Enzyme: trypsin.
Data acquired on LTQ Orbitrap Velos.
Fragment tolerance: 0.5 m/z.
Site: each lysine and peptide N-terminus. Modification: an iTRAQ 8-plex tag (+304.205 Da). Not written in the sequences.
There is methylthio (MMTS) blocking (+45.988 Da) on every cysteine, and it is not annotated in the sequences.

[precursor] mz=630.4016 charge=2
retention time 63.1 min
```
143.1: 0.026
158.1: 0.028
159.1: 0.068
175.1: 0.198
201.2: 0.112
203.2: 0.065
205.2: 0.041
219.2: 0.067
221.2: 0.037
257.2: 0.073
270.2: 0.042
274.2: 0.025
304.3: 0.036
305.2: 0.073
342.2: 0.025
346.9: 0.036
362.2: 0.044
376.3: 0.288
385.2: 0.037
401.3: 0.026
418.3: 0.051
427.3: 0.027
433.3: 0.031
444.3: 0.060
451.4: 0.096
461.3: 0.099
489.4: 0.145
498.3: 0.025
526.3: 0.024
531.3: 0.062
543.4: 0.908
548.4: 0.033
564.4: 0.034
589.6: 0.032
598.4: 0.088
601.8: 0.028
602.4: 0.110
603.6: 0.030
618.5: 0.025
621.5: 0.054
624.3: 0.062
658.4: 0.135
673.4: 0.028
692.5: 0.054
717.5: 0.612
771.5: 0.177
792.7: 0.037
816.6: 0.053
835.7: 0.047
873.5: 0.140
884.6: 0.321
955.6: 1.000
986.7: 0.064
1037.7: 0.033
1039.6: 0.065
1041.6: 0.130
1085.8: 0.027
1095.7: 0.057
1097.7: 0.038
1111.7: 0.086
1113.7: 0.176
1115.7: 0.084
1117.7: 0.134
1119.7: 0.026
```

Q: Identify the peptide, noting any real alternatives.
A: ALLDVGLVR
Confidence: 99%

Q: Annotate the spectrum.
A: 158.1 -> y1-NH3 | 175.1 -> y1 | 257.2 -> y2-NH3 | 274.2 -> y2 | 376.3 -> b1 | 427.3 -> y4-NH3 | 444.3 -> y4 | 461.3 -> a2 | 489.4 -> b2 | 526.3 -> y5-NH3 | 543.4 -> y5 | 602.4 -> b3 | 603.6 -> b3 isotope | 621.5 -> p-H2O²⁺ | 658.4 -> y6 | 717.5 -> b4 | 771.5 -> y7 | 816.6 -> b5 | 873.5 -> b6 | 884.6 -> y8 | 986.7 -> b7 | 1085.8 -> b8

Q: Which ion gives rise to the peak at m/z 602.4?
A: m/z 602.4: b3, the first 3 residues (ALL), charge 1+.

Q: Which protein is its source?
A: Large ribosomal subunit protein uL18 C-terminal eukaryotes domain-containing protein (VitviT2T_007611, A0ABY9BZT1), residues 143 to 151 (other genes whose proteins hold it: 2).

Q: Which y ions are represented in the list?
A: y1, y2, y4, y5, y6, y7 and y8.

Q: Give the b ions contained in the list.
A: b1, b2, b3, b4, b5, b6, b7 and b8.